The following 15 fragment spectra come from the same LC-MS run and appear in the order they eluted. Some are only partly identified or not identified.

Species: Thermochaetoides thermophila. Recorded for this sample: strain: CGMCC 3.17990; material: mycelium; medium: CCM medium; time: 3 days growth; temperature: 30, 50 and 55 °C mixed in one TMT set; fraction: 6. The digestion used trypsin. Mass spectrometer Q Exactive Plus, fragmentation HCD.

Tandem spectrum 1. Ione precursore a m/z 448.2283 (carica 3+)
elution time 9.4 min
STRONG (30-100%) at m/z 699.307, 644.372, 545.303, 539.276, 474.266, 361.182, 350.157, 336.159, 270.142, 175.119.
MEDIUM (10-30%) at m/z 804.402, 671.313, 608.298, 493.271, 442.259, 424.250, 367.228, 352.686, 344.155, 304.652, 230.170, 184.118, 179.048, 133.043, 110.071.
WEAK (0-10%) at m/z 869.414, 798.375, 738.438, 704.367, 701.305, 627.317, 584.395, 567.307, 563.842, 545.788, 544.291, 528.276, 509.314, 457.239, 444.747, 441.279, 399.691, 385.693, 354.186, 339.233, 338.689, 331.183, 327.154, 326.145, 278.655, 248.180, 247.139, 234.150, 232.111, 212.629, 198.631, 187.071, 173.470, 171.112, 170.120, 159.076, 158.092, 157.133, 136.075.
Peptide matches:
* (tmt)-HGN(deam)C(cam)VALGER: high
From protein: Acetyl-CoA hydrolase (CTHT_0015140, G0S1X1)
Protein positions: 910-919
Order taken from the database: G8-E9
Fragment annotation:
  110.071 H immonium
  133.043 C(cam) immonium
  158.092 y1-NH3
  159.076 int. GE-CO
  171.112 int. VA
  175.119 y1
  184.118 b1^2+
  187.071 int. GE
  212.629 b2^2+
  230.170 tag ion
  270.142 b3^2+
  339.233 a1
  344.155 y3-NH3
  350.157 b4^2+
  361.182 y3
  367.228 b1
  399.691 b5^2+
  424.250 b2
  457.239 y4-NH3
  474.266 y4
  528.276 y5-NH3
  539.276 b3
  545.303 y5
  644.372 y6
  671.313 a4
  699.307 b4
  798.375 b5
  804.402 y7
  869.414 b6

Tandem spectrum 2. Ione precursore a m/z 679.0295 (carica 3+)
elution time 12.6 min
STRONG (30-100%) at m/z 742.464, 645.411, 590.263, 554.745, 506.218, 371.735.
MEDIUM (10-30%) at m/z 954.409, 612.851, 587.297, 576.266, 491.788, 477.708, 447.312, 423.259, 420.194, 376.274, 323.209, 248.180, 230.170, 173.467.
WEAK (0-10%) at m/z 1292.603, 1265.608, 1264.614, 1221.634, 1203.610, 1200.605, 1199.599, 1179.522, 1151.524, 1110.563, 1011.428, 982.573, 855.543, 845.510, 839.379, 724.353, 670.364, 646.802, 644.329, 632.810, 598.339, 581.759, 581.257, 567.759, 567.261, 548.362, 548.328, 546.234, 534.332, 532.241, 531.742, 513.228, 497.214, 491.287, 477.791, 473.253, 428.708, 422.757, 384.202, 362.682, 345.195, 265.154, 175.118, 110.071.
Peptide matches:
* (tmt)-DGANHDDGPALPPTAK(tmt) with an M+1 precursor: high
From protein: General negative regulator of transcription subunit 4 (CTHT_0043390, G0S8U0)
Protein positions: 288-303
Order taken from the database: G2-A3
Fragment annotation:
  110.071 H immonium
  230.170 tag ion
  323.209 y4^2+
  345.195 b1
  362.682 b5^2+
  371.735 y5^2+
  376.274 y1
  420.194 b6^2+
  447.312 y2
  473.253 b3
  477.708 b7^2+
  497.214 b8-H2O^2+
  506.218 b8^2+
  546.234 b9-NH3^2+
  548.362 y3
  554.745 b9^2+
  581.257 b10-H2O^2+
  581.759 b10-H2O^2+ iso1
  587.297 b4
  590.263 b10^2+
  645.411 y4
  646.802 b11^2+
  724.353 b5
  742.464 y5
  839.379 b6
  855.543 y6
  954.409 b7
  1011.428 b8
  1151.524 a10
  1179.522 b10
  1264.614 a11
  1265.608 a11 iso1
  1292.603 b11

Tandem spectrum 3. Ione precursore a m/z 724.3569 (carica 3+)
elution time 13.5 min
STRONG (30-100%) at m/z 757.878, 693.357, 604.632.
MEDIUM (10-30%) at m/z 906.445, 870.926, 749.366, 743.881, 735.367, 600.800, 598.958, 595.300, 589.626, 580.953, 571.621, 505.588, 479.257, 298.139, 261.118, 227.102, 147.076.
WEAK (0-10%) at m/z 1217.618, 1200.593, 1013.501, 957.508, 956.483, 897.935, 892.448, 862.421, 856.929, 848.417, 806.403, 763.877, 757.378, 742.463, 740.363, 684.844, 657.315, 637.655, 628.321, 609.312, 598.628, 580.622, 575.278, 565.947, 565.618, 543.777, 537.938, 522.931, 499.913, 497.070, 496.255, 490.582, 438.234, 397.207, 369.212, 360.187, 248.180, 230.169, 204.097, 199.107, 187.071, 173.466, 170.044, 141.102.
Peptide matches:
* (tmt)-YGYD(cam)ENK(tmt)EPEAVGGQ: low
* (tmt)-YGYDE(cam)NK(tmt)EPEAVGGQ: very low
Fragment annotation (top candidate):
  147.076 y1
  187.071 y2-NH3
  199.107 int. EP-CO
  204.097 y2
  227.102 int. EP
  230.169 tag ion
  261.118 y3
  298.139 int. PEA
  360.187 y4
  397.207 int. PEAV
  595.300 b3-H2O
  657.315 y7
  684.844 b7-NH3^2+
  693.357 b7^2+
  749.366 b8-NH3^2+
  757.878 b8^2+
  806.403 b9^2+
  870.926 b10^2+
  897.935 b11-NH3^2+
  906.445 b11^2+

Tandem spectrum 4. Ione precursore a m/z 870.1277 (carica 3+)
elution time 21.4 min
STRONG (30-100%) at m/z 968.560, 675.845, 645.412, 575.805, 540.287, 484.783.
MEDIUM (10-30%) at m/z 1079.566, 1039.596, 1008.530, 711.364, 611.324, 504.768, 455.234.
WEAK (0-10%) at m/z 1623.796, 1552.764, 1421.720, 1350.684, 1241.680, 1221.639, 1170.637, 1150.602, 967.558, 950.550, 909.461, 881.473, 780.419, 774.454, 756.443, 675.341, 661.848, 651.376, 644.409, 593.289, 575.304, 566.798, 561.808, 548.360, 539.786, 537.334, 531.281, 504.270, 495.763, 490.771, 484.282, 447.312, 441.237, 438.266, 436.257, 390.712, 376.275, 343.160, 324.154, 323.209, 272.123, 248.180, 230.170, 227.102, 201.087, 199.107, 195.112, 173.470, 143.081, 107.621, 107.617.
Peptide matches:
* (tmt)-AHVNEEVAAAEAM(ox)APPEPTAK(tmt) with an M+1 precursor: fairly high
From protein: Pyruvate dehydrogenase E1 component subunit alpha, mitochondrial (CTHT_0069820, G0SHF3)
Protein positions: 363-383
Order taken from the database: A1-H2
Fragment annotation:
  143.081 int. AA
  195.112 int. PP
  199.107 int. PT
  201.087 int. AE
  227.102 int. PE
  230.170 tag ion
  272.123 int. AAE
  323.209 y4^2+
  324.154 int. PPE
  343.160 int. VNE
  376.275 y1
  390.712 b5^2+
  436.257 y6^2+
  438.266 b2
  447.312 y2
  455.234 b6^2+
  484.783 y7^2+
  495.763 b7-H2O^2+
  504.768 b7^2+
  531.281 b8-H2O^2+
  537.334 b3
  540.287 b8^2+
  548.360 y3
  566.798 b9-H2O^2+
  575.805 b9^2+
  593.289 int. PPEPTA
  611.324 b10^2+
  645.412 y4
  651.376 b4
  675.845 b11^2+
  711.364 b12^2+
  756.443 y5-H2O
  774.454 y5
  780.419 b5
  909.461 b6
  950.550 y7-H2O
  968.560 y7
  1008.530 b7
  1039.596 y8
  1079.566 b8
  1150.602 b9
  1221.639 b10
  1350.684 b11
  1421.720 b12

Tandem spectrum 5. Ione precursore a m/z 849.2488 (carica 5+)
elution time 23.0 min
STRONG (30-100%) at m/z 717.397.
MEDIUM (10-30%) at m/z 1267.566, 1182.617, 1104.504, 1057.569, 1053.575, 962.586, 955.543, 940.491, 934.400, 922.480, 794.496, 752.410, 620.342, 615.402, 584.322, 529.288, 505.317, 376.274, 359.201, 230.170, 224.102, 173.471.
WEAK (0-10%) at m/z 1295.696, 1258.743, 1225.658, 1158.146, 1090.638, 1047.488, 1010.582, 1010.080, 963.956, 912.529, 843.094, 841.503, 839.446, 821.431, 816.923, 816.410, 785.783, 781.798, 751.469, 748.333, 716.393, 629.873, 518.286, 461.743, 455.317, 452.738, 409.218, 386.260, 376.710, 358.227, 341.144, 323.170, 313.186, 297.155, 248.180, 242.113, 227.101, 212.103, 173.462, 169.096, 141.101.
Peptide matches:
* (tmt)-QPEPASTIELTDGDNEPAQPK(tmt)PELPAPGSVPDEK(tmt) with an M+1 precursor: fairly high
From protein: Uncharacterized protein (CTHT_0069290, G0SHA3)
Protein positions: 216-249
Order taken from the database: P2-E3, P4-A5, T11-E16, P17-Q19, P20-L24, P25-A26, P27-V30
Fragment annotation:
  141.101 int. PA-CO
  169.096 int. PA
  224.102 int. PGS-H2O
  227.101 int. PE
  230.170 tag ion
  242.113 int. PGS
  297.155 int. PAQ
  323.170 int. PAPG
  341.144 int. NEP
  358.227 b1
  359.201 y4^2+
  376.274 y1
  455.317 int. PK(tmt)
  505.317 y2
  529.288 y8^2+
  584.322 b3
  620.342 y3
  717.397 y4
  751.469 int. PAQPK(tmt)
  752.410 b5
  794.496 int. PK(tmt)PEL
  821.431 b6-H2O
  839.446 b6
  922.480 b7-H2O
  940.491 b7
  1010.080 y15^2+
  1010.582 y15^2+ iso1
  1053.575 b8
  1057.569 y8
  1158.146 y18^2+
  1182.617 b9
  1225.658 y10
  1295.696 b10

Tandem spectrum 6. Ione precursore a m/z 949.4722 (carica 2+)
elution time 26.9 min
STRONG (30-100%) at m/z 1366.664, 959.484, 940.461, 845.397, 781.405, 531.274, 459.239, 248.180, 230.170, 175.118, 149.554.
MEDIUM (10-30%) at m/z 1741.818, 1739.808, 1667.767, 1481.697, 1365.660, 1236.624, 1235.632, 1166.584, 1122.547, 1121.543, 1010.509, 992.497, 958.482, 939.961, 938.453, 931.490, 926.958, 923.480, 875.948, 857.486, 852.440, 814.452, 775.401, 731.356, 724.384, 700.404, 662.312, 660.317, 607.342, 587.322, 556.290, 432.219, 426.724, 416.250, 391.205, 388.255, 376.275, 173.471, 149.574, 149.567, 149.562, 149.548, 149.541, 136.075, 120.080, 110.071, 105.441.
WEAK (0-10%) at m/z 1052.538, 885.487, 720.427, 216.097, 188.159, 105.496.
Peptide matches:
* (tmt)-WDEANLYLTEQER with an M+2 precursor: high
From protein: Glc8 protein (CTHT_0050510, G0SD23)
Protein positions: 103-115
Order taken from the database: T9-E10, Q11-E12
Fragment annotation:
  136.075 Y immonium
  175.118 y1
  230.170 tag ion
  388.255 a1
  416.250 b1
  432.219 y3
  531.274 b2
  660.317 b3
  662.312 y5
  731.356 b4
  775.401 y6
  845.397 b5
  938.453 y7
  939.961 precursor-NH3^2+
  940.461 b6-H2O
  958.482 b6
  959.484 b6 iso1
  1121.543 b7
  1122.547 b7 iso1
  1236.624 y10
  1365.660 y11
  1366.664 y11 iso1

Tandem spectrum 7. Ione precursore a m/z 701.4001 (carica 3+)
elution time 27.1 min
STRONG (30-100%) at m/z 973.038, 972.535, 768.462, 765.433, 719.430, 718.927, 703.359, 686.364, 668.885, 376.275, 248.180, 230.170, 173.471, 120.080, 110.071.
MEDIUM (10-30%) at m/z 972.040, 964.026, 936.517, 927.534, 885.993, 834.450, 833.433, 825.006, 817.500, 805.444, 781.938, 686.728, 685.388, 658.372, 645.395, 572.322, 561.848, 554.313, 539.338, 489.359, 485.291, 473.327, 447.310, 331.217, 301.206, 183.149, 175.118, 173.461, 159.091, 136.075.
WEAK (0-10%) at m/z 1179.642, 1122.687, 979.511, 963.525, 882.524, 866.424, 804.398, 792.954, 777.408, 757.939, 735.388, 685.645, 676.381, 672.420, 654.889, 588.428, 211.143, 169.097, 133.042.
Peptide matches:
* (tmt)-TWADYLK(tmt)PEYK(tmt) with an M+1 precursor: high
From protein: Cytochrome c oxidase subunit 4, mitochondrial (CTHT_0072400, G0SFW7)
Protein positions: 174-184
Order taken from the database: A3-D4, P8-E9
Fragment annotation:
  136.075 Y immonium
  159.091 W immonium
  230.170 tag ion
  331.217 b1
  376.275 y1
  539.338 y2
  561.848 y5^2+
  668.885 b7^2+
  703.359 b4
  765.433 y4
  781.938 b9^2+
  792.954 y9^2+
  866.424 b5
  885.993 y10^2+
  979.511 b6
  1122.687 y5

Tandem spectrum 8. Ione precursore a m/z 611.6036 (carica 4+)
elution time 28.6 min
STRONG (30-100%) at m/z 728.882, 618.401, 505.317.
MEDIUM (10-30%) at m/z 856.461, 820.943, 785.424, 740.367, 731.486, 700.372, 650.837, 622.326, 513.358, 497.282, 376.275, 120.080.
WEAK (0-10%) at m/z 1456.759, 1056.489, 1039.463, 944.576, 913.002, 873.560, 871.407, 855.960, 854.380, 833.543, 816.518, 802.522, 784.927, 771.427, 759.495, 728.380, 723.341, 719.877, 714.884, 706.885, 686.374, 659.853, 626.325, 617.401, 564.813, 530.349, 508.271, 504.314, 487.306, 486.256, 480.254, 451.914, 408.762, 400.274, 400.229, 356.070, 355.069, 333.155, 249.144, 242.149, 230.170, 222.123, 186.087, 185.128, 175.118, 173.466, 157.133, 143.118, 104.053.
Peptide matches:
* (tmt)-TTRPAGSDIDGVGIAAILEK(tmt) with an M+1 precursor: high
From protein: Nudix hydrolase domain-containing protein (CTHT_0004250, G0RZU6)
Protein positions: 45-64
Order taken from the database: T1-D8
Fragment annotation:
  157.133 int. IA-CO
  185.128 int. IA
  230.170 tag ion
  242.149 int. GIA
  376.275 y1
  487.306 y2-H2O
  505.317 y2
  508.271 b8^2+
  564.813 b9^2+
  618.401 y3
  622.326 b10^2+
  650.837 b11^2+
  700.372 b12^2+
  719.877 b13-H2O^2+
  728.882 b13^2+
  731.486 y4
  785.424 b14^2+
  802.522 y5
  820.943 b15^2+
  856.461 b16^2+
  873.560 y6
  913.002 b17^2+
  1456.759 b13

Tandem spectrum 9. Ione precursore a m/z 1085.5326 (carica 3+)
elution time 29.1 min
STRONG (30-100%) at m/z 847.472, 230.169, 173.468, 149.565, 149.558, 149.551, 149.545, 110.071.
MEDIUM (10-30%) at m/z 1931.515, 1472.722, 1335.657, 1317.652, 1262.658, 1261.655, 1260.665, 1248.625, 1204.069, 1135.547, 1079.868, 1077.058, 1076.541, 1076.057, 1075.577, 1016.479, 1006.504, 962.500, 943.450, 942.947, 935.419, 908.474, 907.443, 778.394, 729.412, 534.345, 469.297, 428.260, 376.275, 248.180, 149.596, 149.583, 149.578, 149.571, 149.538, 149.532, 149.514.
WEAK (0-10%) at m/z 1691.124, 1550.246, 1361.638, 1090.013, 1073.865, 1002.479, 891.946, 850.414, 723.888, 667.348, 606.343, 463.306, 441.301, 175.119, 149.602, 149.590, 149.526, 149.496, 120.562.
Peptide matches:
* (tmt)-YNVGDEVELSHPQ(deam)GEFFLDPTDASK(tmt) with an M+1 precursor: fairly high
From protein: nitric oxide dioxygenase (CTHT_0019520, G0S336)
Protein positions: 249-273
Order taken from the database: Y1-V3, G4-D5, P12-E15, P20-D22
Fragment annotation:
  110.071 H immonium
  230.169 tag ion
  376.275 y1
  463.306 y2
  534.345 y3
  606.343 b3
  778.394 b5
  847.472 y6
  907.443 b6
  942.947 b15^2+
  943.450 b15^2+ iso1
  962.500 y7
  1006.504 b7
  1016.479 b16^2+
  1075.577 y8
  1090.013 b17^2+
  1135.547 b8
  1204.069 b19^2+
  1248.625 b9
  1317.652 b10-H2O
  1335.657 b10
  1472.722 b11

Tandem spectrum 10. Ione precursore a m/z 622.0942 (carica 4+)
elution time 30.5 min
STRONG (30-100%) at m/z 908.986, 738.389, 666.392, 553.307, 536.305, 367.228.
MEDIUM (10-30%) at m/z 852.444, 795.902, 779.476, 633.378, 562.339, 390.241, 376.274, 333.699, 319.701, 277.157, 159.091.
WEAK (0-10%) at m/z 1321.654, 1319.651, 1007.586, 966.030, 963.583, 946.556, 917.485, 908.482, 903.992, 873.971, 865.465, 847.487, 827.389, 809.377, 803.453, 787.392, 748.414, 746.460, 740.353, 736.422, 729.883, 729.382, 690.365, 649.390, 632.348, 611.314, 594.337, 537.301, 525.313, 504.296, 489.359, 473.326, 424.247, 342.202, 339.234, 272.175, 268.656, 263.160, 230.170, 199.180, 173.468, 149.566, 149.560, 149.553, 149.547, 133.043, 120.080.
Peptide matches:
* (tmt)-HWILLDPDRLEESLC(cam)K(tmt) with an M+3 precursor: high
From protein: Ribosomal RNA-processing protein 43 (CTHT_0014300, G0S1P1)
Protein positions: 291-306
Order taken from the database: P7-D8, R9-E11
Fragment annotation:
  133.043 C(cam) immonium
  159.091 W immonium
  230.170 tag ion
  268.656 y2^2+
  277.157 b2^2+
  333.699 b3^2+
  339.234 a1
  342.202 int. LLD
  367.228 b1
  376.274 y1
  390.241 b4^2+
  504.296 b6^2+
  525.313 a2
  536.305 y2
  553.307 b2
  611.314 int. PDRLE
  632.348 y8^2+
  649.390 y3
  666.392 b3
  729.382 y10-H2O^2+
  729.883 y10-H2O^2+ iso1
  736.422 y4
  738.389 y10^2+
  740.353 int. PDRLEE
  779.476 b4
  787.392 y11-NH3^2+
  795.902 y11^2+
  852.444 y12^2+
  865.465 y5
  873.971 b12^2+
  908.482 b13-H2O^2+
  908.986 y13^2+
  917.485 b13^2+
  1007.586 b6

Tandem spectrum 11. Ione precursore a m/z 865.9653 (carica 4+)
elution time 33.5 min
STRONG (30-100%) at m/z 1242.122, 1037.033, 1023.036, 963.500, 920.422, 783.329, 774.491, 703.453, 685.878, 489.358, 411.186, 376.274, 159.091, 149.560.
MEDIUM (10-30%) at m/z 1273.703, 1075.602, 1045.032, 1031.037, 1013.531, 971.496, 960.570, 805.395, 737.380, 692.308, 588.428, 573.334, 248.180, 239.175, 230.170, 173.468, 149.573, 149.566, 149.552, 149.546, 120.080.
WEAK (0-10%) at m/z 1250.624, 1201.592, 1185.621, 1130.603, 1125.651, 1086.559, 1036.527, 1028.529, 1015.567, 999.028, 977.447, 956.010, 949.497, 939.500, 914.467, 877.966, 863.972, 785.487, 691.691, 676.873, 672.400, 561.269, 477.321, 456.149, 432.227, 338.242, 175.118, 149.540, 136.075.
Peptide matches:
* (tmt)-SDEM(ox)IN(deam)GIINRPALGNFPPTDWADVLK(tmt) with an M+2 precursor: medium
* (tmt)-SDEM(ox)INGIIN(deam)RPALGNFPPTDWADVLK(tmt) with an M+2 precursor: very low
From protein: 4-aminobutyrate aminotransferase (CTHT_0025770, G0S677)
Protein positions: 126-152
Fragment annotation (top candidate):
  120.080 F immonium
  159.091 W immonium
  230.170 tag ion
  376.274 y1
  411.186 int. PPTD
  432.227 b2
  489.358 y2
  561.269 b3
  588.428 y3
  676.873 y10-H2O^2+
  685.878 y10^2+
  703.453 y4
  774.491 y5
  914.467 b15^2+
  960.570 y6
  971.496 b16^2+
  1045.032 b17^2+
  1075.602 y7
  1201.592 b9-H2O
  1273.703 y9

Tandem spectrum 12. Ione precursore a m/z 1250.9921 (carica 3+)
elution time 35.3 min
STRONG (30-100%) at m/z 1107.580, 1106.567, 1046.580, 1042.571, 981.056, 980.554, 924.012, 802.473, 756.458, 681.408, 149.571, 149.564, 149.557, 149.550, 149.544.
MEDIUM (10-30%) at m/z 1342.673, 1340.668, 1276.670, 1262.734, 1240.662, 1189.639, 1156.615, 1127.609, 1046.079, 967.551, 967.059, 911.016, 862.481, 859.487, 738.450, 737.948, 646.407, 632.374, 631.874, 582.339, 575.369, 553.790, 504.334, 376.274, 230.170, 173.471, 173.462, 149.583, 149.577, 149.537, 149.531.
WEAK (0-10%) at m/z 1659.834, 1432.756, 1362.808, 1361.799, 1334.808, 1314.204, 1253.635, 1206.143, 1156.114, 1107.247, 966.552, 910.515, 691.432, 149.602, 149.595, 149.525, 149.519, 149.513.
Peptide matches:
* (tmt)-AAIRDPNPVVVLENELMYGVSFPM(ox)SEAAQK(tmt) with an M+1 precursor: high
From protein: Pyruvate dehydrogenase E1 component subunit beta, mitochondrial (CTHT_0006350, G0RYE0)
Protein positions: 212-241
Order taken from the database: A1-D5, P6-N7, P8-V9, P23-M24, S25-E26
Fragment annotation:
  230.170 tag ion
  376.274 y1
  504.334 y2
  553.790 y8^2+
  575.369 y3
  582.339 b9^2+
  631.874 b10^2+
  632.374 b10^2+ iso1
  646.407 y4
  681.408 b11^2+
  737.948 b12^2+
  738.450 b5-H2O
  756.458 b5
  802.473 b13^2+
  859.487 b14^2+
  862.481 y6
  924.012 b15^2+
  967.551 b7
  980.554 b16^2+
  981.056 b16^2+ iso1
  1042.571 y8-CH4SO
  1046.079 b17^2+
  1046.580 b8-H2O
  1106.567 y8
  1107.580 y8 iso1
  1127.609 b18^2+
  1156.114 b19^2+
  1156.615 b19^2+ iso1
  1189.639 y9-CH4SO
  1240.662 b21-NH3^2+
  1253.635 y9
  1262.734 b10
  1276.670 y10-CH4SO
  1340.668 y10
  1361.799 b11
  1362.808 b11 iso1
  1432.756 y12-CH4SO
  1659.834 y13

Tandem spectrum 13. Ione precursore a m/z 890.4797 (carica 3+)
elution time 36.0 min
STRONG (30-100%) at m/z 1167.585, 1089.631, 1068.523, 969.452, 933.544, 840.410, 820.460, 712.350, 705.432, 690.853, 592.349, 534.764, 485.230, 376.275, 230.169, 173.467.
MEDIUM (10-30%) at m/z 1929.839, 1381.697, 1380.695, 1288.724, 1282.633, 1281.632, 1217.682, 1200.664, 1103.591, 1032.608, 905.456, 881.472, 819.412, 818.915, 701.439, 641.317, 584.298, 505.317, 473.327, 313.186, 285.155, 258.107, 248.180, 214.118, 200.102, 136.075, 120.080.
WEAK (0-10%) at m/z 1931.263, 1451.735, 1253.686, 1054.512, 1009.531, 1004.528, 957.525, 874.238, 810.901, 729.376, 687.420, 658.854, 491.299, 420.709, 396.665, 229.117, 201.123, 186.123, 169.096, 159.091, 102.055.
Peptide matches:
* (tmt)-M(ox)TYAQEVVNVAQGVLDISEK(tmt) with an M+1 precursor: high
From protein: DUF155 domain-containing protein (CTHT_0016290, G0S280)
Protein positions: 360-379
Order taken from the database: M1-Y3
Fragment annotation:
  102.055 E immonium
  136.075 Y immonium
  186.123 int. VN-CO
  200.102 int. AQ
  201.123 int. IS
  214.118 int. VN
  229.117 int. EV
  230.169 tag ion
  258.107 int. QE
  285.155 int. NVA
  313.186 int. VVN
  376.275 y1
  505.317 y2
  592.349 y3
  641.317 b3
  687.420 y4-H2O
  705.432 y4
  712.350 b4
  820.460 y5
  840.410 b5
  905.456 b6-CH4SO
  933.544 y6
  969.452 b6
  1004.528 b7-CH4SO
  1032.608 y7
  1068.523 b7
  1089.631 y8
  1103.591 b8-CH4SO
  1167.585 b8
  1200.664 y9-NH3
  1217.682 y9
  1281.632 b9
  1282.633 b9 iso1
  1288.724 y10
  1380.695 b10
  1381.697 b10 iso1
  1451.735 b11

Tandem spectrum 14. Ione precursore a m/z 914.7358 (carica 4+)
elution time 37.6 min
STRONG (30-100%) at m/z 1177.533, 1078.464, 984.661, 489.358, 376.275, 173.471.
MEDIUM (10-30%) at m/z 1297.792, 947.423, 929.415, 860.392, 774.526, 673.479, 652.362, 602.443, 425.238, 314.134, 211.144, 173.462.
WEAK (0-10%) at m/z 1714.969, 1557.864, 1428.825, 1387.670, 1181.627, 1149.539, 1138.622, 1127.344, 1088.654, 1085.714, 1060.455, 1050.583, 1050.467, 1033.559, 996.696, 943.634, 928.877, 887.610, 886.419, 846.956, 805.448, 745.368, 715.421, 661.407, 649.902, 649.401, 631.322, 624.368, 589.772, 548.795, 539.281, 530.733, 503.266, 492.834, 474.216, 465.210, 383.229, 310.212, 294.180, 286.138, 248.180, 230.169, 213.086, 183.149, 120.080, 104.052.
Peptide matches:
* (tmt)-GESGANDSMVPLVDNLLGVEMPDTPLTAILK(tmt) with an M+1 precursor: low
* (tmt)-GESGANDSMVPLVDN(deam)LLGVEMPDTPLTAILK(tmt): low
From protein: Indoleamine 2,3-dioxygenase-like protein (CTHT_0051700, G0SDG5)
Protein positions: 302-332
Fragment annotation (top candidate):
  104.052 M immonium
  183.149 int. PL-CO
  211.144 int. PL
  213.086 int. PD
  230.169 tag ion
  286.138 int. GVE
  310.212 int. VPL
  314.134 int. PDT
  376.275 y1
  383.229 int. PLTA
  425.238 int. PLVD
  489.358 y2
  492.834 y7^2+
  503.266 b3
  539.281 int. PLVDN
  602.443 y3
  631.322 b5
  649.401 y10^2+
  649.902 y10^2+ iso1
  652.362 int. PLVDNL
  673.479 y4
  745.368 b6
  774.526 y5
  860.392 b7
  887.610 y6
  929.415 b8-H2O
  947.423 b8
  984.661 y7
  1050.467 a9
  1060.455 b9-H2O
  1078.464 b9
  1085.714 y8
  1149.539 a10
  1177.533 b10
  1297.792 y10
  1387.670 b12
  1428.825 y11
  1557.864 y12

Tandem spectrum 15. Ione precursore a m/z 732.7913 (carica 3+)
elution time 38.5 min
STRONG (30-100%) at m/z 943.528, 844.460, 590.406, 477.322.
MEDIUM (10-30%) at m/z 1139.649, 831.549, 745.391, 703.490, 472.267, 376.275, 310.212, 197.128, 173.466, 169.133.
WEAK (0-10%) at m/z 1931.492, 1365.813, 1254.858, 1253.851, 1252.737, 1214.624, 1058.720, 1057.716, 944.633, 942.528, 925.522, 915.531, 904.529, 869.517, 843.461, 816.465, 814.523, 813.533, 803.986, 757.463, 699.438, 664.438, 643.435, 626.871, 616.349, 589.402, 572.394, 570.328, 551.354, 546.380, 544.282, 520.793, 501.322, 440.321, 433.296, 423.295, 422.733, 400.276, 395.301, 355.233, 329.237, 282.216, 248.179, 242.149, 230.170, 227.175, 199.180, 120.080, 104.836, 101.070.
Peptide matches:
* (tmt)-VATN(deam)EVVPVLLQLLTK(tmt): high
From protein: Importin-95 (CTHT_0012280, G0S143)
Protein positions: 322-337
Order taken from the database: P8-V9
Fragment annotation:
  101.070 Q immonium
  169.133 int. VP-CO
  197.128 int. VP
  199.180 int. LL-CO
  227.175 int. LL
  230.170 tag ion
  242.149 int. LQ
  310.212 int. PVL
  329.237 b1
  355.233 int. LLQ
  376.275 y1
  400.276 b2
  423.295 int. PVLL
  477.322 y2
  501.322 b3
  551.354 int. PVLLQ
  572.394 y3-H2O
  590.406 y3
  616.349 b4
  664.438 int. PVLLQL
  703.490 y4
  745.391 b5
  813.533 y5-H2O
  814.523 y5-NH3
  816.465 a6
  831.549 y5
  844.460 b6
  915.531 a7
  925.522 b7-H2O
  943.528 b7
  944.633 y6
  1057.716 y7
  1058.720 y7 iso1
  1139.649 b9
  1252.737 b10
  1365.813 b11